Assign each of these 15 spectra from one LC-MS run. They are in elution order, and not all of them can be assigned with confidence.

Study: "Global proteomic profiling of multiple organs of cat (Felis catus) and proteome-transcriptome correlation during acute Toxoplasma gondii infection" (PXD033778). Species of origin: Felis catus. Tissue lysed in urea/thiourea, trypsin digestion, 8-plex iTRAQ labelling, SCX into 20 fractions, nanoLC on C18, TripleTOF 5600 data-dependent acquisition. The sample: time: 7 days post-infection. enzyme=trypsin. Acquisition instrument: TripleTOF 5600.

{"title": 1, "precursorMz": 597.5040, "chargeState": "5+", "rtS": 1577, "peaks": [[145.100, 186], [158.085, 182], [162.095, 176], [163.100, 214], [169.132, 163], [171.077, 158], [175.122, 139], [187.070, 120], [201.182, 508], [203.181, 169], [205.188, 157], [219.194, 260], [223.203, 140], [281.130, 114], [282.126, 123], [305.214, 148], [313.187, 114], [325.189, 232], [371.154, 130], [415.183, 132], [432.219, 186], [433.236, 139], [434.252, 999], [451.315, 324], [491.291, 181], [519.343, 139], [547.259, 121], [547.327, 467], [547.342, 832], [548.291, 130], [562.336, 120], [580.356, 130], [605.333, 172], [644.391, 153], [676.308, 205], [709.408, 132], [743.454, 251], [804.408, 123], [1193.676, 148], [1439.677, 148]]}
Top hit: (+304.21)-ELPVQSTAVGEESDEK(+304.21)EDQER 90%
Calculated monoisotopic mass: 2982.4879 Da | Matched intensity: 39% | Taxon: Felis catus | Residues whose order the peaks leave open: Q5-E12, S13-D18, Q19-E20
Assigned peaks:
- y1, 175.122
- whole tag, 305.214
- internal PVQ, 325.189
- internal VGEE, 415.183
- y3, 432.219
- b1, 434.252
- a2, 519.343
- b2, 547.342
- b3, 644.391
- b4, 743.454
- y9, 1439.677

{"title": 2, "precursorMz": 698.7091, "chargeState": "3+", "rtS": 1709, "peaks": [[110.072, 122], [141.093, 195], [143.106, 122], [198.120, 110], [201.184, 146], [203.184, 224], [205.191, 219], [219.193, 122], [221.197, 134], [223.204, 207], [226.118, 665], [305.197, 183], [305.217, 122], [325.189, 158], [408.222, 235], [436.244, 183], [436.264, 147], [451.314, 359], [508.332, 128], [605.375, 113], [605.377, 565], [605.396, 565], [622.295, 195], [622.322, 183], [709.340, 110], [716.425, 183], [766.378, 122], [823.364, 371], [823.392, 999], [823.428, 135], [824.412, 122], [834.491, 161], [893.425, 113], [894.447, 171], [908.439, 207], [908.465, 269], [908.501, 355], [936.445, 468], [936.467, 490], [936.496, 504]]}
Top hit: (+304.21)-MADSGGLPQVTQPGK(+304.21) 90%
Calculated monoisotopic mass: 2093.1400 Da | Matched intensity: 34% | Taxon: Felis catus | Residues whose order the peaks leave open: A2-D3, P8-V10, T11-Q12
Assigned peaks:
- b1, 436.244
- y1, 451.314
- y2, 508.332
- y3, 605.396
- b3, 622.322
- b4, 709.340
- y4-NH3, 716.425
- b5, 766.378
- b6, 823.392
- y5, 834.491
- b7, 936.467

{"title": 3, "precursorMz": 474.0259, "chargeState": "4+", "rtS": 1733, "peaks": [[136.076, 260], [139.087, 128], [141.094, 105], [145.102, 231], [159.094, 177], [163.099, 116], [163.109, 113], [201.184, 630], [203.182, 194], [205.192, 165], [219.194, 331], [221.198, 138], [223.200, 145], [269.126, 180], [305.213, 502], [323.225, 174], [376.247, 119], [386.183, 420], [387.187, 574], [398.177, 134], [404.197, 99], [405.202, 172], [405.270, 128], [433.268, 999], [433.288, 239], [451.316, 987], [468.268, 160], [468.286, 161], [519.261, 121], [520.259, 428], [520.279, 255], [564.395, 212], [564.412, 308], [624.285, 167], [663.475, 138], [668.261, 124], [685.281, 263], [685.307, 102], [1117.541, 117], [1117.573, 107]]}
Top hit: (+304.21)-QPGNETADIVLK(+304.21) 90%
Calculated monoisotopic mass: 1892.0829 Da | Matched intensity: 32% | Taxon: Felis catus | Residues whose order the peaks leave open: P2-D8
Assigned peaks:
- internal PGN, 269.126
- whole tag, 305.213
- a1, 405.270
- b1, 433.268
- y1, 451.316
- y2, 564.395
- y3, 663.475
- b8, 1117.541

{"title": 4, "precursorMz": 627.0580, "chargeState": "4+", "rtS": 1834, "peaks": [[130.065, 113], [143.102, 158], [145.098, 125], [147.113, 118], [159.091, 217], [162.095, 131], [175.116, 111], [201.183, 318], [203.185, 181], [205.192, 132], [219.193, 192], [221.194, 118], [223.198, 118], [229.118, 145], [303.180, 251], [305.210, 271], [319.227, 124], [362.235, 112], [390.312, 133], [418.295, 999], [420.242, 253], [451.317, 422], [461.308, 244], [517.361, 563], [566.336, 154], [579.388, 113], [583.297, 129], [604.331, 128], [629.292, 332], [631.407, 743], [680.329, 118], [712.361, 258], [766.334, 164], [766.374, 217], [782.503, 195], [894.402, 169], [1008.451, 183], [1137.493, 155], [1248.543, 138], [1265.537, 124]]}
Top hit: (+304.21)-LVNM(+15.99)LDAVQENQHNM(+15.99)EQR 90%
Calculated monoisotopic mass: 2504.2055 Da | Matched intensity: 41% | Taxon: Felis catus | Residues whose order the peaks leave open: M4-E16
Assigned peaks:
- y1, 175.116
- y2, 303.180
- whole tag, 305.210
- b1, 418.295
- b2, 517.361
- y5-CH4SO, 629.292
- b3, 631.407
- y8-CH4SO, 1008.451
- y9-CH4SO, 1137.493

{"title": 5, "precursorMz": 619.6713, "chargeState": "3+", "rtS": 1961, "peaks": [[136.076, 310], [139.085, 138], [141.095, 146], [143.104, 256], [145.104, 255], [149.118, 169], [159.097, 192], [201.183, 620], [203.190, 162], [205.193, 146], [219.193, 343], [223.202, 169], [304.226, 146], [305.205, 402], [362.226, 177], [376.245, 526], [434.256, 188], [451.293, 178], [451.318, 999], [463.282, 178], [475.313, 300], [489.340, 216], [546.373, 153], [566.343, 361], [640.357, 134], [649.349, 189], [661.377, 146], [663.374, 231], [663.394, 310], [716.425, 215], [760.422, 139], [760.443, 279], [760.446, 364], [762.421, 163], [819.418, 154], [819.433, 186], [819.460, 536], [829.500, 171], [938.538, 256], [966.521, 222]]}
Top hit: (+304.21)-ALGDTGFMPPDK(+304.21) 99%
Calculated monoisotopic mass: 1855.9963 Da | Matched intensity: 37% | Taxon: Felis catus | Residues whose order the peaks leave open: G3-D4
Assigned peaks:
- b1, 376.245
- y1, 451.318
- b2, 489.340
- y2, 566.343
- b4, 661.377
- y3, 663.394
- y4, 760.446
- b5, 762.421
- b6, 819.460
- b7, 966.521

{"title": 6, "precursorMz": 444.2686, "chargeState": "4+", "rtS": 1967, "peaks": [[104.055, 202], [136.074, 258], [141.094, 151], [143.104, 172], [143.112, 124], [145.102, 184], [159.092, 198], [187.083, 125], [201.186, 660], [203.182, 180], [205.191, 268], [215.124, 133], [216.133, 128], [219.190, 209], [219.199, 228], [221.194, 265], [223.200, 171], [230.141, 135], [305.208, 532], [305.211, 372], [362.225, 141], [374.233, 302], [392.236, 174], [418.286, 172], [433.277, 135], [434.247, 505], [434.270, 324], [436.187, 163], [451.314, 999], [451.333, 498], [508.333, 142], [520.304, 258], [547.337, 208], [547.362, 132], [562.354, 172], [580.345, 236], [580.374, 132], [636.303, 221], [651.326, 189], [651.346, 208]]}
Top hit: (+304.21)-ELPDGPSPLLK(+304.21) 90%
Calculated monoisotopic mass: 1773.0498 Da | Matched intensity: 22% | Taxon: Felis catus | Residues whose order the peaks leave open: P3-D4, G5-L10
Assigned peaks:
- whole tag, 305.211
- b1, 434.247
- y1, 451.314
- y7(2+), 508.333
- b2, 547.337

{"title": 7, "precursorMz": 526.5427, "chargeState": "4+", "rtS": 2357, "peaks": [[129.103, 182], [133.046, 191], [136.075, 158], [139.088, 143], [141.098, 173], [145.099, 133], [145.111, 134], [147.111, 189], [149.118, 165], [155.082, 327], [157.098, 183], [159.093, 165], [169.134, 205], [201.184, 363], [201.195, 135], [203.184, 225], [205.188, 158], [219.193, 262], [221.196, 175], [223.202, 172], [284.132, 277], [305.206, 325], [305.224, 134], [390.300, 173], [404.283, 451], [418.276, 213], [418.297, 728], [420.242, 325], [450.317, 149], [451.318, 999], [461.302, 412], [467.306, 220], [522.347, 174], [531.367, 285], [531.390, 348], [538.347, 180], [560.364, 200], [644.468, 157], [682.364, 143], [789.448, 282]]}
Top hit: (+304.21)-VGVNDFC(+57.02)PVGFGVK(+304.21) 90%
Calculated monoisotopic mass: 2102.1444 Da | Matched intensity: 23% | Taxon: Felis catus | Residues whose order the peaks leave open: N4-D5, F6-V13
Assigned peaks:
- b1, 404.283
- y1, 451.318
- b2, 461.302
- b3, 560.364
- b5, 789.448

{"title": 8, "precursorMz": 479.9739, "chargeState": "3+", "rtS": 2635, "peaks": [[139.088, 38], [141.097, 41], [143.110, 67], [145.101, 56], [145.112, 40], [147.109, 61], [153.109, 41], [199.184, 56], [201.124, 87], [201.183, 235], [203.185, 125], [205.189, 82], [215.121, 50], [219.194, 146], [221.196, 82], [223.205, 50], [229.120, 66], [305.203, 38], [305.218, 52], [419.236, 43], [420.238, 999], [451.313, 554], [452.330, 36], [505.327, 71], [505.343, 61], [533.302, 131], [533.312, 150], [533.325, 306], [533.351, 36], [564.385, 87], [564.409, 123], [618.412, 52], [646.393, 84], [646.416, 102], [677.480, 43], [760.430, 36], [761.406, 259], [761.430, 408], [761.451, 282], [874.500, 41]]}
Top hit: (+304.21)-DLLDLIK(+304.21) 50%; else (+304.21)-DIIDIIK(+304.21) 50%
Mass alone cannot separate the I and L versions.
Assigned peaks (first sequence):
- internal LD-CO, 201.124
- internal LD, 229.120
- b1, 420.238
- y1, 451.313
- a2, 505.327
- b2, 533.325
- y2, 564.409
- a3, 618.412
- b3, 646.416
- y3, 677.480
- b4, 761.430

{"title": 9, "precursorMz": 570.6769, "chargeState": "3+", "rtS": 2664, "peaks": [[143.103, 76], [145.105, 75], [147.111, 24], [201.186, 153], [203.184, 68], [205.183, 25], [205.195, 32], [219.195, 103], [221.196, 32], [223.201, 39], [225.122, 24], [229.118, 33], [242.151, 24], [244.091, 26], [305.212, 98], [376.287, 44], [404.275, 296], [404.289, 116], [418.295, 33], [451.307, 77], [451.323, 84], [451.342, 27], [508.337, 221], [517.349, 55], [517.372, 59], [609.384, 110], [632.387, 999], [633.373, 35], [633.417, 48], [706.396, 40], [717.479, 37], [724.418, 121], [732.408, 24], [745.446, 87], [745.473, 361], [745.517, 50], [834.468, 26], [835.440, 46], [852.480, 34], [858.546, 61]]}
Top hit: (+304.21)-VLDILQDTGK(+304.21) 99%
Calculated monoisotopic mass: 1709.0185 Da | Matched intensity: 69% | Taxon: Felis catus | Residues whose order the peaks leave open: none
Assigned peaks:
- internal LD, 229.118
- internal LQ, 242.151
- internal QD, 244.091
- whole tag, 305.212
- a1, 376.287
- b1, 404.275
- y1, 451.323
- y2, 508.337
- b2, 517.372
- y3, 609.384
- b3, 632.387
- y4-H2O, 706.396
- a4, 717.479
- y4, 724.418
- b4, 745.473
- y5-H2O, 834.468
- y5-NH3, 835.440
- y5, 852.480
- b5, 858.546

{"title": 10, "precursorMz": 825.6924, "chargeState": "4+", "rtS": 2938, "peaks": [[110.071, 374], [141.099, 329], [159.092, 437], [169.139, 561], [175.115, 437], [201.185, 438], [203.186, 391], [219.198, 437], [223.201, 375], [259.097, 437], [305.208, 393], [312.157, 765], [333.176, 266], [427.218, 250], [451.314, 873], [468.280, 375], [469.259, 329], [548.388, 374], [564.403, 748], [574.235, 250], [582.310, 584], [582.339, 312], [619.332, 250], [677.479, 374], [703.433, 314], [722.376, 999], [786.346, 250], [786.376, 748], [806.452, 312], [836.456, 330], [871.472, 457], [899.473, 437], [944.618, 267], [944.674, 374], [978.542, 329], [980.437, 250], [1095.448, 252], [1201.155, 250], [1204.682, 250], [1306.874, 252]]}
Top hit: (+304.21)-YNM(+15.99)GLPVDFDQYNDLHLPAVILK(+304.21) 90%
Calculated monoisotopic mass: 3298.7521 Da | Matched intensity: 42% | Taxon: Felis catus | Residues whose order the peaks leave open: M3-G4, P6-V20
Assigned peaks:
- immonium H, 110.071
- internal PVD, 312.157
- y1, 451.314
- b1, 468.280
- y2, 564.403
- b2, 582.310
- y3, 677.479
- y10-NH3(2+), 703.433
- b4-CH4SO, 722.376
- b4, 786.376
- b5, 899.473
- y18(2+), 1201.155

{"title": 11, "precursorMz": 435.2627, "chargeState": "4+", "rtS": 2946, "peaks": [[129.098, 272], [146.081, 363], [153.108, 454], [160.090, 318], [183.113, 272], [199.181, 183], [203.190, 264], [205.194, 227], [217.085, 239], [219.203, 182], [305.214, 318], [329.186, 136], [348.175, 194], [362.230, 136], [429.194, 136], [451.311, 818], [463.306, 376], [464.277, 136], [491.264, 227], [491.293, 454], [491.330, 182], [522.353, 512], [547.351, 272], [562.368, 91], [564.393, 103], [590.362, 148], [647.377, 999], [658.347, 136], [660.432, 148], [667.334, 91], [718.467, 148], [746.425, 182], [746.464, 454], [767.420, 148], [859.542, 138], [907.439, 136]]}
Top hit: (+304.21)-WVGVILDEAK(+304.21) 99%
Calculated monoisotopic mass: 1737.0286 Da | Matched intensity: 45% | Taxon: Felis catus | Residues whose order the peaks leave open: L6-E8
Assigned peaks:
- whole tag, 305.214
- y1, 451.311
- a1, 463.306
- b1, 491.293
- y2, 522.353
- a2, 562.368
- b2, 590.362
- b3, 647.377
- b4, 746.464
- b5, 859.542

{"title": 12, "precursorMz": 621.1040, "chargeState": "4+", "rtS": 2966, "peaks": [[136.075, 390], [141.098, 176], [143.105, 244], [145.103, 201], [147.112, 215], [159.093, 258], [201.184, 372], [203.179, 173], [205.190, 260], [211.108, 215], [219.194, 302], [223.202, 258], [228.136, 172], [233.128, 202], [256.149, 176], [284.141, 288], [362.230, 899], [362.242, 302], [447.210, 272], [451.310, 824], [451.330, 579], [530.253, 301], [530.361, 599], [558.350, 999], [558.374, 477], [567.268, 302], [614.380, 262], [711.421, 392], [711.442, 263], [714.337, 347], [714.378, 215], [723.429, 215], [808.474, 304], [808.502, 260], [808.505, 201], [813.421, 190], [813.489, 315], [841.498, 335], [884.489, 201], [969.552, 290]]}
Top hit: (+304.21)-GPVPWYTINLDLPPYK(+304.21) 90%
Calculated monoisotopic mass: 2480.3929 Da | Matched intensity: 41% | Taxon: Felis catus | Residues whose order the peaks leave open: P2-V3, P4-W5, Y6-L12
Assigned peaks:
- immonium Y, 136.075
- immonium W, 159.093
- b1, 362.230
- y1, 451.310
- a3, 530.361
- b3, 558.350
- y2, 614.380
- y3, 711.442
- y4, 808.474
- a5, 813.489
- b5, 841.498

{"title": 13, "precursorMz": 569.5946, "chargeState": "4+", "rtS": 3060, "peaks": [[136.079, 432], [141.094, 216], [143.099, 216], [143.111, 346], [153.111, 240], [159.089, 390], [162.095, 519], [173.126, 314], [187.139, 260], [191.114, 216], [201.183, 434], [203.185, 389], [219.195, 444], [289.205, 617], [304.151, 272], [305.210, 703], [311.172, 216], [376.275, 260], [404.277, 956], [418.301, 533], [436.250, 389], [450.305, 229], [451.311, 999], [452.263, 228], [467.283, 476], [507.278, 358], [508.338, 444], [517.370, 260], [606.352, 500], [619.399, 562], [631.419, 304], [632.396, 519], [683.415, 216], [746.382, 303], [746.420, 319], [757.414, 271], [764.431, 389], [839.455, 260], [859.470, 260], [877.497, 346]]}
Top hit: (+304.21)-MAVASILQSLQPLPAK(+304.21) 90%
Calculated monoisotopic mass: 2274.3595 Da | Matched intensity: 29% | Taxon: Felis catus | Residues whose order the peaks leave open: A4-S5, L7-L13, P14-A15
Assigned peaks:
- whole tag, 305.210
- b1, 436.250
- y1, 451.311
- b2, 507.278
- b3, 606.352
- y3, 619.399
- b5-H2O, 746.420
- b5, 764.431
- b6, 877.497

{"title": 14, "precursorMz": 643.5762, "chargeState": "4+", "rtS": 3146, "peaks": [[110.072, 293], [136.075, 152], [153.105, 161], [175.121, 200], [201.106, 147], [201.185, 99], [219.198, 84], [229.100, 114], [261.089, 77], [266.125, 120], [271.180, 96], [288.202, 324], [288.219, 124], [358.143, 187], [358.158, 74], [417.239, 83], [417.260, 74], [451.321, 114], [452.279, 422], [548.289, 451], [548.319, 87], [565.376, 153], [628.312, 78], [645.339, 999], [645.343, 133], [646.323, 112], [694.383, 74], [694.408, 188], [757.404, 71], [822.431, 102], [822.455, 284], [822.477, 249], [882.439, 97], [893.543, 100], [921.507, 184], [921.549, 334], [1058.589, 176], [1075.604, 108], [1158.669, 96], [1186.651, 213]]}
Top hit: (+304.21)-FLEQVHQLYDDSFPMEIR 99%
Calculated monoisotopic mass: 2570.2782 Da | Matched intensity: 72% | Taxon: Felis catus | Residues whose order the peaks leave open: L8-F13
Assigned peaks:
- immonium H, 110.072
- immonium Y, 136.075
- y1, 175.121
- internal PM-CO, 201.106
- internal PM, 229.100
- internal ME, 261.089
- internal HQ, 266.125
- y2-NH3, 271.180
- y2, 288.202
- internal PME, 358.143
- y3, 417.239
- b1, 452.279
- y4, 548.289
- b2, 565.376
- y5-NH3, 628.312
- y5, 645.339
- b3, 694.408
- b4, 822.455
- a5, 893.543
- b5, 921.549
- b6, 1058.589
- b7, 1186.651

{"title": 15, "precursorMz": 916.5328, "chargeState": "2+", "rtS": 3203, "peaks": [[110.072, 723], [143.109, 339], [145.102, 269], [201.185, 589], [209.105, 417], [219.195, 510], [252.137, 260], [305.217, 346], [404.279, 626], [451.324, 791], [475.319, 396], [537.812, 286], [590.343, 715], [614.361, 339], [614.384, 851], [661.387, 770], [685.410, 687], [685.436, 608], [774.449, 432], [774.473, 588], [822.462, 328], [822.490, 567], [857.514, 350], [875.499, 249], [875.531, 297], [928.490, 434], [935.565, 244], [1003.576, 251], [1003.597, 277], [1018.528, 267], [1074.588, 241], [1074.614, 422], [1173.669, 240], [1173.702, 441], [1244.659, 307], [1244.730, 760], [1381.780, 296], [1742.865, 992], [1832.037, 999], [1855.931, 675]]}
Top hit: (+304.21)-LGLMEMIAFAK(+304.21) 55%; else (+304.21)-VAIIGGGYC(+57.02)VSK(+304.21) 10%
Different peptides fit this precursor.
Assigned peaks (first sequence):
- y1, 451.324
- b2, 475.319
- b7-H2O, 1074.588
- y8, 1244.659
- b10, 1381.780